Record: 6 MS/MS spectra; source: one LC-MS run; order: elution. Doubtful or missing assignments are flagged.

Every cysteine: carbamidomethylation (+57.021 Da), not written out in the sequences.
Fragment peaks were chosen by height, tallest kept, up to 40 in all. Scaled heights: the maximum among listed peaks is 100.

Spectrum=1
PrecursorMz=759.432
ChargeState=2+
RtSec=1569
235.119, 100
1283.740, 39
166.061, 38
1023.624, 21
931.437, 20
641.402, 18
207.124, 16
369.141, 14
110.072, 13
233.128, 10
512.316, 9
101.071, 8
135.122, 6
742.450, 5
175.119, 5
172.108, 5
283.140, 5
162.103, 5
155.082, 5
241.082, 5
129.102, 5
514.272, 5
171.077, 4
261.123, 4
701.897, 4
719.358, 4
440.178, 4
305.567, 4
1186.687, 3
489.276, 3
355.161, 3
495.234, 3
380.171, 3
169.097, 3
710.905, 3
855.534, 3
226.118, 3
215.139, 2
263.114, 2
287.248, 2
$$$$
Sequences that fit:
1. PHPYPALTPEQK(+6.02)K(+6.02)	near certain, 99%
Marked peaks:
mz,ion
101.071,immonium Q
110.072,immonium H
135.122,y1-H2O
169.097,internal PA
207.124,a2
215.139,internal LT
233.128,internal PY-CO
235.119,b2
261.123,internal PY
287.248,y2
355.161,internal PEQ
489.276,internal PEQK(+6.02)
495.234,b4
512.316,y9 2+
641.402,y5
701.897,y12-H2O 2+
710.905,y12 2+
742.450,y6
855.534,y7
1023.624,y9
1186.687,y10
1283.740,y11

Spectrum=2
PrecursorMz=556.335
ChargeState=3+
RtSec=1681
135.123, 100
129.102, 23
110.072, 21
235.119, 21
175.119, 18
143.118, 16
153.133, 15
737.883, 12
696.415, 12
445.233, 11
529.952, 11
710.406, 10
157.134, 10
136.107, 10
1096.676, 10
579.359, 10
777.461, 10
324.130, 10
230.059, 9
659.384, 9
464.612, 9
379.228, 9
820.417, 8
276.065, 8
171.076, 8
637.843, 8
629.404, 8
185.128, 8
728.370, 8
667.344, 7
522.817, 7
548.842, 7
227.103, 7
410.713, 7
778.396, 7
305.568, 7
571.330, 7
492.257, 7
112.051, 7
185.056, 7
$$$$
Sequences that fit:
1. IK(+6.02)GEHPGLSIGDVAK(+6.02)K(+6.02)	likely, 80%
Marked peaks:
mz,ion
110.072,immonium H
135.123,y1-H2O
136.107,y1-NH3
153.133,y1
548.842,y11 2+
571.330,b5
629.404,y6
710.406,y14 2+
777.461,y15 2+
1096.676,y11

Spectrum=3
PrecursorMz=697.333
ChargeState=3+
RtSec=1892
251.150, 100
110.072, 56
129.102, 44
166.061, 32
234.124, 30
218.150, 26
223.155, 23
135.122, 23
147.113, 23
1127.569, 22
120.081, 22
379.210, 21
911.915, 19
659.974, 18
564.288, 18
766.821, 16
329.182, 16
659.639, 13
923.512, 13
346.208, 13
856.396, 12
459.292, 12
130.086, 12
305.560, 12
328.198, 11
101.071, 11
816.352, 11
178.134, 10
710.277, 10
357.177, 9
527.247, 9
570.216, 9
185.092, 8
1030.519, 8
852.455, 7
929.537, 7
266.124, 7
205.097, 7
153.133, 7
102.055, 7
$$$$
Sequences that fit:
1. LHQWTCHPDQNDVIQAK	near certain, 99%
Marked peaks:
mz,ion
101.071,immonium Q
110.072,immonium H
129.102,y1-H2O
130.086,y1-NH3
147.113,y1
218.150,y2
223.155,a2
251.150,b2
266.124,internal HQ
328.198,y3-H2O
329.182,y3-NH3
346.208,y3
379.210,b3
459.292,y4
564.288,y10 2+
570.216,internal PDQND
659.639,y16 3+
659.974,y16 3+ M+1
766.821,b12 2+
816.352,b13 2+
856.396,y14 2+
911.915,y15-NH3 2+
1030.519,y9
1127.569,y10

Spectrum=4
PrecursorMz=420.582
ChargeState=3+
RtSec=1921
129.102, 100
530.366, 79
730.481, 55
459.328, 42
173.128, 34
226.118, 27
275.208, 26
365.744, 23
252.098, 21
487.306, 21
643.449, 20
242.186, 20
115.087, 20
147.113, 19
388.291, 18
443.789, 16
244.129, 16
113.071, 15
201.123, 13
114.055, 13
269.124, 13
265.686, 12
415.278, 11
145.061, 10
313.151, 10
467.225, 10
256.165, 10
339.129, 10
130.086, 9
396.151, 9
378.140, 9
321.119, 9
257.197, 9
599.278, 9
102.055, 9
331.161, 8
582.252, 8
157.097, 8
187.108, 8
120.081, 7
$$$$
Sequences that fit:
1. ER(+0.98)SGVSLAALKK	very likely, 90%
Marked peaks:
mz,ion
102.055,a1
129.102,y1-H2O
130.086,y1-NH3
145.061,internal SG
147.113,y1
157.097,internal GV
173.128,internal SL-CO
187.108,internal VS
201.123,internal SL
226.118,internal SGV-H2O
242.186,internal LK
244.129,internal SGV
256.165,internal LAA
257.197,y2-H2O
265.686,y5 2+
269.124,b2-H2O
275.208,y2
331.161,internal SGVS
365.744,y7 2+
388.291,y3
415.278,y8 2+
443.789,y9 2+
459.328,y4
487.306,y10 2+
530.366,y5
599.278,b6-H2O
643.449,y6
730.481,y7

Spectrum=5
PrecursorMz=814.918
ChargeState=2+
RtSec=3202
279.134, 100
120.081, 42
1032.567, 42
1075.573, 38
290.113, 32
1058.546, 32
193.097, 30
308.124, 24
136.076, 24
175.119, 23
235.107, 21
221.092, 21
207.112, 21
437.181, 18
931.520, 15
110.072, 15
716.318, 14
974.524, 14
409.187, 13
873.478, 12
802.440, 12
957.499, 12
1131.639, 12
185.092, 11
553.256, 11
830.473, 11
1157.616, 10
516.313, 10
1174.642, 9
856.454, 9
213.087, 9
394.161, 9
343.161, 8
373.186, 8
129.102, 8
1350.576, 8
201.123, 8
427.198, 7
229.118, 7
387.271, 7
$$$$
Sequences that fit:
1. GYSFVTTAER(+0.98)EIVR	very likely, 90%
Marked peaks:
mz,ion
120.081,immonium F
136.076,immonium Y
175.119,y1
193.097,a2
201.123,internal VT
207.112,internal SF-CO
221.092,b2
235.107,internal SF
290.113,b3-H2O
308.124,b3
387.271,y3
437.181,b4-H2O
516.313,y4
802.440,y6
856.454,y7-NH3
873.478,y7
957.499,y8-NH3
974.524,y8
1058.546,y9-NH3
1075.573,y9
1157.616,y10-NH3
1174.642,y10

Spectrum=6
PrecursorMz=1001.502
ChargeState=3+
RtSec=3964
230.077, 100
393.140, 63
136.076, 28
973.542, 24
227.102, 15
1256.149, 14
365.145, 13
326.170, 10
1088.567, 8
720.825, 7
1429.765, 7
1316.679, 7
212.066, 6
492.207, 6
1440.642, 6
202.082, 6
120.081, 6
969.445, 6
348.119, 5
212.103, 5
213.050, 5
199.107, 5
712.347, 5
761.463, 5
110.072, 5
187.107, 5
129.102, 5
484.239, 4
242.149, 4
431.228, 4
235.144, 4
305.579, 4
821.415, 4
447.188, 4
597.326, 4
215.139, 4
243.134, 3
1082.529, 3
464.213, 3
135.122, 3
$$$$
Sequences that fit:
1. DNYVPEVSALDQEIIEVDPDTK(+6.02)EMLK(+6.02)	very likely, 90%
Marked peaks:
mz,ion
135.122,y1-H2O
136.076,immonium Y
187.107,internal VS
199.107,internal PE-CO
202.082,a2
212.066,b2-H2O
213.050,b2-NH3
215.139,internal EI-CO
227.102,internal PE
230.077,b2
243.134,internal EI
326.170,internal VPE
365.145,a3
393.140,b3
464.213,a4
484.239,internal PEVSA
492.207,b4
597.326,internal PEVSAL
761.463,y6
973.542,y8
1088.567,y9
1256.149,y22 2+
1316.679,y11
1429.765,y12

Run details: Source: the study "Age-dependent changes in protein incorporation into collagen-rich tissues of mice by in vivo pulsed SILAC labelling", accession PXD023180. This one is from Mus musculus. Male mice were fed a heavy-lysine SILAC diet for 3-week pulses at different ages (weaning to 7 weeks, with or without a 3-week light chase; 12–15 weeks; 42–45 weeks). The study measured new protein incorporation into cartilage, bone, skin and plasma to follow proteome turnover during skeletal growth and ageing. Sample details: treatment: pulsed SILAC heavy lysine diet. Proteolytic enzyme: trypsin. MS2 fragmentation method: HCD.